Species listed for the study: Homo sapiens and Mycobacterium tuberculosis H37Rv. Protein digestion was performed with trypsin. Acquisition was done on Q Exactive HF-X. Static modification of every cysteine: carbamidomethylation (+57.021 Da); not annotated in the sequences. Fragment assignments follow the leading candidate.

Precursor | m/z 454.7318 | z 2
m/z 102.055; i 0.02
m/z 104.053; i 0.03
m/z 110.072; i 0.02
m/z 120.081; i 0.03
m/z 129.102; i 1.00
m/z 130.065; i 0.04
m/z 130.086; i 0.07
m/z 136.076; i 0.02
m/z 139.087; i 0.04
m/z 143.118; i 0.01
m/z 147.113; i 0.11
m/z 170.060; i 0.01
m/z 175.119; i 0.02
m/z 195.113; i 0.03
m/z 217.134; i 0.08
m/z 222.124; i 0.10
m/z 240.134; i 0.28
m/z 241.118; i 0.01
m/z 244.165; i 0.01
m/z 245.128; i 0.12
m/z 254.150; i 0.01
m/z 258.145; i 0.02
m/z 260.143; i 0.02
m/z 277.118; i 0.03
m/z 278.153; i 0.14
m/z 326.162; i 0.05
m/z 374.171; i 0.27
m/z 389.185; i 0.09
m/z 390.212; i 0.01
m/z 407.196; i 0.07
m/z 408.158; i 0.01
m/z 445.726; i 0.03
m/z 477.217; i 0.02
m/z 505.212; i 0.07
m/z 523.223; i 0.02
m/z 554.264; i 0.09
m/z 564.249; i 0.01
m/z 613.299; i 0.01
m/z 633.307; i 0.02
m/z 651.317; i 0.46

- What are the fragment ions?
  y(1)+ 147.113 | y(2)+ 278.153 | y(3)+ 407.196 | y(4)+ 554.264 | y(5)+ 651.317 | y(5)++ 326.162 | y(6)++ 390.212 | b(2)+ 258.145 | y(1)-H2O+ 129.102 | y(1)-NH3+ 130.086 | y(2)-H2O+ 260.143 | y(3)-H2O+ 389.185 | y(5)-H2O+ 633.307 | b(2)-H2O+ 240.134 | b(2)-NH3+ 241.118 | b(5)-H2O+ 613.299 | a(1)+ 102.055 | prec-H2O++ 445.726 | int(PF-CO) 217.134 | int(PF) 245.128 | int(FE) 277.118 | int(PFE) 374.171 | int(FEM) 408.158 | int(PFEM) 505.212 | imm M 104.053 | imm F 120.081

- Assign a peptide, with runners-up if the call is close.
  EKPFEMK
Estimated confidence: 99%
Alternative assignments: none found

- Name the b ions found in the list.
  b2.

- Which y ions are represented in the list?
  y1, y2, y3, y4, y5 and y6.